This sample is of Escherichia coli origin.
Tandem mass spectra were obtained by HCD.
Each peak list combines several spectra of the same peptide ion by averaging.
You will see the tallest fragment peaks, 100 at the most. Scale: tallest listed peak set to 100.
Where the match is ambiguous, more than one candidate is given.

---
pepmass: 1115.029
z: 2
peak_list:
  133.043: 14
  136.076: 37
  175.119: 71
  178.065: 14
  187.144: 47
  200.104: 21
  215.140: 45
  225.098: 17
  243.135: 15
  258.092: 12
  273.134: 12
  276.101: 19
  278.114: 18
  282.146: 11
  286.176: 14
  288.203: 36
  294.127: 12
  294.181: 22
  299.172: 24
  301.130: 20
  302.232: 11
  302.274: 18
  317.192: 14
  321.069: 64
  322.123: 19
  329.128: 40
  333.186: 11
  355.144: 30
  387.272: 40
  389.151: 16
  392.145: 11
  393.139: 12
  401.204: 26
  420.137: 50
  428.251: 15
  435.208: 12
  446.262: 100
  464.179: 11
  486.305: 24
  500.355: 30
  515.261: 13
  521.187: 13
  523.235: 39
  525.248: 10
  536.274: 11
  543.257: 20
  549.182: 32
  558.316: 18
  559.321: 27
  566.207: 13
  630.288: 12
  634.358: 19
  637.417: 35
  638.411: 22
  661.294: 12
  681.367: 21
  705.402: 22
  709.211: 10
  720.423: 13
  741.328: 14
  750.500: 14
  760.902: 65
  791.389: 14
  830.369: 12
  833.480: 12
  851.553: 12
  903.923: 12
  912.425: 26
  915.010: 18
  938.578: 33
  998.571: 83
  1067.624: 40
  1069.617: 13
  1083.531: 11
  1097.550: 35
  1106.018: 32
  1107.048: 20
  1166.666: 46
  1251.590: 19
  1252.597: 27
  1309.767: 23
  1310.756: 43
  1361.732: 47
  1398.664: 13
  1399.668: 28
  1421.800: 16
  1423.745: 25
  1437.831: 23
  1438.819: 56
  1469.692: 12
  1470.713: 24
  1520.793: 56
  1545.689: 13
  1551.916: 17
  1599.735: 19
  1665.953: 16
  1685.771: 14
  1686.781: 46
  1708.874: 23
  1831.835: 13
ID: AGM(ox)MNPSYPLNYMEKPLTR
Est. probability: 85%
Formula: C97H153N25O29S3; Monoisotopic mass: 2228.0428 Da; Backbone bonds with an ion: 5 of 18; Taxon: Escherichia coli
Marked peaks:
175.119,y1
1361.732,y11
136.076,Imm-Y
1106.018,prec-H2O++
486.305,y4
1708.874,y14
681.367,y11++
276.101,b3
521.187,b5
258.092,b3-H2O